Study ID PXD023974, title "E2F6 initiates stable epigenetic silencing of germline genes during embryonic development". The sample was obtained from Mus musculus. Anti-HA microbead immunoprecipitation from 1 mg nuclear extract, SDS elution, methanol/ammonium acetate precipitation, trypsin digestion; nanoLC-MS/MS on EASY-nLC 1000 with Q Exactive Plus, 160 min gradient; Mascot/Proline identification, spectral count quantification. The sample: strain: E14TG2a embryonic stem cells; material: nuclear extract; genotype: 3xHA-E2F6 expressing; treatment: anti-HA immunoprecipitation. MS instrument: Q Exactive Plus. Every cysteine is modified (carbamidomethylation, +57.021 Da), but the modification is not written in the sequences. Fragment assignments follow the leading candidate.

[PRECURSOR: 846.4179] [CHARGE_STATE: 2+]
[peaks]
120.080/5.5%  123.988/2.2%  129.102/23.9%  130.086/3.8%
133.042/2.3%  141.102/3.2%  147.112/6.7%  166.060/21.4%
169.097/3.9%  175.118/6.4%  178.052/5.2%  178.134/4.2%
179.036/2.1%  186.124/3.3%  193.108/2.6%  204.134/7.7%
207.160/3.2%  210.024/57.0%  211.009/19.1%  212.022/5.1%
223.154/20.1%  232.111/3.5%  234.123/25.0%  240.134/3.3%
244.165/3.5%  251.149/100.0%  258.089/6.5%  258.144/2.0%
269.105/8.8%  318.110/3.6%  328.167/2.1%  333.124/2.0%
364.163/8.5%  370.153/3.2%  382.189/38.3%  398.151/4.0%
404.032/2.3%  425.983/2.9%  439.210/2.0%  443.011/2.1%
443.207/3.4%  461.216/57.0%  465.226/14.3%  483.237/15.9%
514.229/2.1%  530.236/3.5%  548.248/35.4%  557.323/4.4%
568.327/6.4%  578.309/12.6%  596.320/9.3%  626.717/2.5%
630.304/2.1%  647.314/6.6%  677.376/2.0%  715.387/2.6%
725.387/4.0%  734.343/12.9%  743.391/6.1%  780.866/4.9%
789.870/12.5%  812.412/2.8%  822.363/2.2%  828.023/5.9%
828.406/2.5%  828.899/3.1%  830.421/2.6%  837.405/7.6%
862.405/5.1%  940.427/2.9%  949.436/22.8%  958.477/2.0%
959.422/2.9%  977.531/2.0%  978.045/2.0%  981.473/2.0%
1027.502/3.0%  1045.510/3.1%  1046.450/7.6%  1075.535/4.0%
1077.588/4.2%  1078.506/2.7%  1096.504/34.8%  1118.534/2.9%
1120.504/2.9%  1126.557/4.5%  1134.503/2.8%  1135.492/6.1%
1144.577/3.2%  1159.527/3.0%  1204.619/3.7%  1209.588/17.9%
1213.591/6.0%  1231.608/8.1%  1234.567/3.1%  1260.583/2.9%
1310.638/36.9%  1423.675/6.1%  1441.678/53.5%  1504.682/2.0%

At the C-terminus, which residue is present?
Lysine, written K.

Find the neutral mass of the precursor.
1690.821 Da; that is (m/z − 1.00728) times 2.

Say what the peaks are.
[(120.080, "imm(F)"), (129.102, "y1-H2O"), (130.086, "y1-NH3"), (133.042, "imm(C(cam))"), (147.112, "y1"), (186.124, "y2-H2O"), (204.134, "y2"), (223.154, "a2"), (251.149, "b2"), (258.089, "internal-PC"), (269.105, "internal-HM"), (364.163, "y3"), (370.153, "internal-HMT"), (382.189, "b3"), (443.207, "y4-H2O"), (461.216, "y4"), (465.226, "b4-H2O"), (483.237, "b4"), (530.236, "y5-H2O"), (548.248, "y5"), (568.327, "a5"), (578.309, "b5-H2O"), (596.320, "b5"), (647.314, "y6"), (715.387, "a6"), (734.343, "y7"), (743.391, "b6"), (780.866, "y14-H2O++"), (789.870, "y14++"), (812.412, "b7-H2O"), (830.421, "b7"), (837.405, "prec-H2O++"), (862.405, "y8"), (949.436, "y9"), (958.477, "b8"), (1027.502, "b9-H2O"), (1045.510, "b9"), (1096.504, "y10"), (1126.557, "b10-H2O"), (1144.577, "b10"), (1209.588, "y11"), (1213.591, "b11-H2O"), (1231.608, "b11"), (1310.638, "y12"), (1423.675, "y13-H2O"), (1441.678, "y13")]

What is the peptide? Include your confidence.
LHMTIFSQSVSPCGK
How sure: 99%

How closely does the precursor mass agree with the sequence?
With a calculated m/z of 846.4158, the error comes to +2.5 ppm.

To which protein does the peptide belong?
THO complex subunit 6 homolog (Thoc6, Q5U4D9), residues 23 to 37.